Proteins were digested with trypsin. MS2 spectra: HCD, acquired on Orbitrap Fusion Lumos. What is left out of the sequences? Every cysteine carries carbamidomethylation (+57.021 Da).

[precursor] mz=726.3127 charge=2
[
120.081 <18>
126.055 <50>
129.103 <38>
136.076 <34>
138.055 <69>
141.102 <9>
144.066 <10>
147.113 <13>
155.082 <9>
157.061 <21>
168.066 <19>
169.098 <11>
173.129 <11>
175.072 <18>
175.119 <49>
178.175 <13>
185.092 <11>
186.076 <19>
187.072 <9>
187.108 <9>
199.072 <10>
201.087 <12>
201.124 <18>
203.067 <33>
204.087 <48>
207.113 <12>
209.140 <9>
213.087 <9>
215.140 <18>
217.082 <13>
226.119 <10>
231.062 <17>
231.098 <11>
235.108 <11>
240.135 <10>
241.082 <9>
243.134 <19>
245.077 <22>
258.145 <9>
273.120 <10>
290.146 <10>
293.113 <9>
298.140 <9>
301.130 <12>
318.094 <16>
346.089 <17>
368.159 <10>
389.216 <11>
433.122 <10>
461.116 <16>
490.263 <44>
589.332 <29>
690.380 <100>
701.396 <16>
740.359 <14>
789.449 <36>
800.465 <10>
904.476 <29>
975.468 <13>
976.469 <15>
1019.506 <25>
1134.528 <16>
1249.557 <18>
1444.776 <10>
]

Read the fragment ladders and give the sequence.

The precursor at m/z 726.3127, charge 2+, has a neutral mass of 1450.611 Da.

The y ions, taken from the C-terminus, build up from water plus a proton (19.018):
y1 175.119: +156.101 = R
y2 290.146: +115.027 = D
y3 389.216: +99.070 = V
y4 490.263: +101.047 = T
y5 589.332: +99.069 = V
y6 690.380: +101.048 = T
y7 789.449: +99.069 = V
y8 904.476: +115.027 = D
y9 1019.506: +115.030 = D
y10 1134.528: +115.022 = D
y11 1249.557: +115.029 = D
Gap between the last y ion and the whole peptide (MH+): 202.06 = a gap that could be A + M, or D + S

With a proton (1.007) as the starting point, the b ladder from the N-terminus reads:
b2 203.067: +202.060 = a gap that could be A + M, or D + S
b3 318.094: +115.027 = D
b4 433.122: +115.028 = D

Reading, N- to C-terminus: [202.060]DDDDVTVTVDR (unresolved stretches are given as masses).

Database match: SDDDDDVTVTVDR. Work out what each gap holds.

SD accounts for the 202.060 gap (calc. 202.059).
The whole peptide comes to 1450.606 Da, against 1450.611 measured.

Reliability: 0.99
Fragment assignments: 690.380 = y6 | 175.119 = y1 | 490.263 = y4 | 789.449 = y7 | 203.067 = b2 | 904.476 = y8 | 589.332 = y5 | 1019.506 = y9 | 175.072 = a2 | 1249.557 = y11 | 346.089 = DDD internal | 318.094 = b3 | 1134.528 = y10 | 461.116 = DDDD internal | 389.216 = y3 | 433.122 = b4 | 273.120 = y2-NH3 | 290.146 = y2